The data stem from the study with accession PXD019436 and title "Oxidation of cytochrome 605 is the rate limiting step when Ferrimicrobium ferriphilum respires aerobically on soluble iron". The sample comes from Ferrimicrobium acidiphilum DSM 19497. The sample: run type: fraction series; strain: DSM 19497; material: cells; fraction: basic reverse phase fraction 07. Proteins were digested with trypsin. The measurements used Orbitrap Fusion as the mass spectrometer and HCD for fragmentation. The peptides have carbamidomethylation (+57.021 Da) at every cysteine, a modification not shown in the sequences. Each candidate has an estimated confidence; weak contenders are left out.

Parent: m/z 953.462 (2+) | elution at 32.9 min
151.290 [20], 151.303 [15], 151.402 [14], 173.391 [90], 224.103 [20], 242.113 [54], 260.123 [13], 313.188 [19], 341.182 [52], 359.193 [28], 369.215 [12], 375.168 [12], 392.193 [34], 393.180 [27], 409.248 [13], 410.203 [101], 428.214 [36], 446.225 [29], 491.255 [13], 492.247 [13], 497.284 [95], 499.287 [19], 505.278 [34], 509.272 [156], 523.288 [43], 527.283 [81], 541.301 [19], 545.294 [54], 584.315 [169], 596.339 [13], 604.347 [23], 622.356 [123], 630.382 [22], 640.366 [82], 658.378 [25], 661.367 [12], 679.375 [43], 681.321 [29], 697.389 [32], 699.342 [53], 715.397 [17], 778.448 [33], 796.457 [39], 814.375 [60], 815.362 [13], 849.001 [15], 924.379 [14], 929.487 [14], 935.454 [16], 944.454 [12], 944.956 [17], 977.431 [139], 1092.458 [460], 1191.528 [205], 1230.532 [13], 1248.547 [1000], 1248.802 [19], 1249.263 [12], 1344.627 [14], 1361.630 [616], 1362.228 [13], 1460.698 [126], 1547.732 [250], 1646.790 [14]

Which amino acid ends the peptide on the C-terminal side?
Arginine, R.

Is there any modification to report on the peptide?
No, nothing to report.

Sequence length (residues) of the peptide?
19 amino acid residues.

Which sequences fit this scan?
GTTVSVLGVDYDDSPGPAR
Est. probability: 99%
Other contenders: nothing close

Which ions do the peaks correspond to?
242.113 [b(3)-H2O]; 260.123 [b(3)]; 341.182 [b(4)-H2O]; 359.193 [b(4)]; 428.214 [b(5)-H2O]; 446.225 [b(5)]; 497.284 [y(5)]; 527.283 [b(6)-H2O]; 545.294 [b(6)]; 584.315 [y(6)]; 630.382 [a(7)]; 640.366 [b(7)-H2O]; 658.378 [b(7)]; 681.321 [y(13)²⁺]; 697.389 [b(8)-H2O]; 699.342 [y(7)]; 715.397 [b(8)]; 796.457 [b(9)-H2O]; 814.375 [y(8)]; 929.487 [b(10)]; 944.454 [precursor-H2O²⁺]; 944.956 [precursor-NH3²⁺]; 977.431 [y(9)]; 1092.458 [y(10)]; 1191.528 [y(11)]; 1230.532 [y(12)-H2O]; 1248.547 [y(12)]; 1361.630 [y(13)]; 1460.698 [y(14)]; 1547.732 [y(15)]; 1646.790 [y(16)]

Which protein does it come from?
Thiol:disulfide interchange protein CycY (cycY, A0A0D8FTV3), residues 101 to 119.

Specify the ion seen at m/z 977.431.
The ion observed at m/z 977.431 is y(9). It represents the last 9 residues (YDDSPGPAR), charge 1+.

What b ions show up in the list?
b3, b4, b5, b6, b7, b8 and b10.